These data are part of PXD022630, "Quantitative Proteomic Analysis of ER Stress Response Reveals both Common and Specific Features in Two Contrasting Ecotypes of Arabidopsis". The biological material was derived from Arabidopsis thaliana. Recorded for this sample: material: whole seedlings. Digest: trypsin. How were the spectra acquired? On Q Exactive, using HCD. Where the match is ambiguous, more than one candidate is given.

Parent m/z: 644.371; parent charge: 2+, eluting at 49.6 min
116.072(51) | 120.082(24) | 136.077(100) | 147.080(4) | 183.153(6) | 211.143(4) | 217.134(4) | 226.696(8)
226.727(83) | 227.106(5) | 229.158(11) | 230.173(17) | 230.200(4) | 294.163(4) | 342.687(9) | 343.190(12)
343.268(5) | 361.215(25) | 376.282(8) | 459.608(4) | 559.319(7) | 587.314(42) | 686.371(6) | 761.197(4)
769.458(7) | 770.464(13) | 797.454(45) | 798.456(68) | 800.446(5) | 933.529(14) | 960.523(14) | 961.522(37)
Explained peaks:
y1 116.072
y2 229.158
b1 361.215
b3 587.314
b5 797.454
b6 960.523
y2-H2O 211.143
a3 559.319
a5 769.458
PE internal 227.106
Y immonium 136.077
intact tag 230.173
Peptide call: [+229.1629]-MPEPLYVLP, probability 0.99
PTMs: a TMT 6/10/11-plex tag on the N-terminus
Matched intensity: 50%
Backbone bonds with an ion: 6 of 8